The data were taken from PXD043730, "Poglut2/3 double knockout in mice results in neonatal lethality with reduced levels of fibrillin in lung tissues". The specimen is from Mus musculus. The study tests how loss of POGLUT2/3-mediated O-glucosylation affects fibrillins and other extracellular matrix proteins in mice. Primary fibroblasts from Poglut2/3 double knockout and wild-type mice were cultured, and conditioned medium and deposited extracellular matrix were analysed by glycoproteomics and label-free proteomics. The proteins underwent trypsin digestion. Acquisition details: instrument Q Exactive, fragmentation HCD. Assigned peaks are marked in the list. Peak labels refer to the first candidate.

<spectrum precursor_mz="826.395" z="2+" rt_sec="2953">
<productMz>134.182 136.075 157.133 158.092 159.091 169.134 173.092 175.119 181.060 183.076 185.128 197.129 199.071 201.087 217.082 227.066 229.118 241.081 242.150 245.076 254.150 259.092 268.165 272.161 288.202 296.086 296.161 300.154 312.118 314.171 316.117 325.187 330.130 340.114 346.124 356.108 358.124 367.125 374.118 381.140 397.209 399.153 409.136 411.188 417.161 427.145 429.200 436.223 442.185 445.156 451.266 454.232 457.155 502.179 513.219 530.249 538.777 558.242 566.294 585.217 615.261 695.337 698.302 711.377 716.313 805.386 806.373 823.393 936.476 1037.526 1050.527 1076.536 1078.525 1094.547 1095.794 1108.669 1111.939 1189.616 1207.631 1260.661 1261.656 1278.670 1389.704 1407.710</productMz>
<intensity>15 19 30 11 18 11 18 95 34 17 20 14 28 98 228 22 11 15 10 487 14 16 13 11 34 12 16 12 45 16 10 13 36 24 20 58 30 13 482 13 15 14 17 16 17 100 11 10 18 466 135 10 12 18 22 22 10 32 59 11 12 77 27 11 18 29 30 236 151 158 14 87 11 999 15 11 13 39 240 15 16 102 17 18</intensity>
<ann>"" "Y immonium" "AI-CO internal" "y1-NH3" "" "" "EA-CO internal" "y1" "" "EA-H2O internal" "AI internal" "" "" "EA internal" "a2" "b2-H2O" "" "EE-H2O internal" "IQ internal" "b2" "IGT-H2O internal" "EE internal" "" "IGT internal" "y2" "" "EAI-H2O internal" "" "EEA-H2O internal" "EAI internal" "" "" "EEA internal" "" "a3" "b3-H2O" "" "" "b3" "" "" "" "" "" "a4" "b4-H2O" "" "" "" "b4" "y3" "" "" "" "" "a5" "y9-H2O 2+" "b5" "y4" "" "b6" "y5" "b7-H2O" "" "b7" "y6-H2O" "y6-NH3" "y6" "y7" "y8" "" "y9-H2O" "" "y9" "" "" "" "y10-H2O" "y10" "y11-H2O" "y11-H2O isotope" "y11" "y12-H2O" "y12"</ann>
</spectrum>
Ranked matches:
- DEEAIGTIQEDYLR	99%
Calculated monoisotopic mass: 1650.7737 Da
Backbone bonds with an ion: 12 of 13
Residues the ladder does not order: D1-E2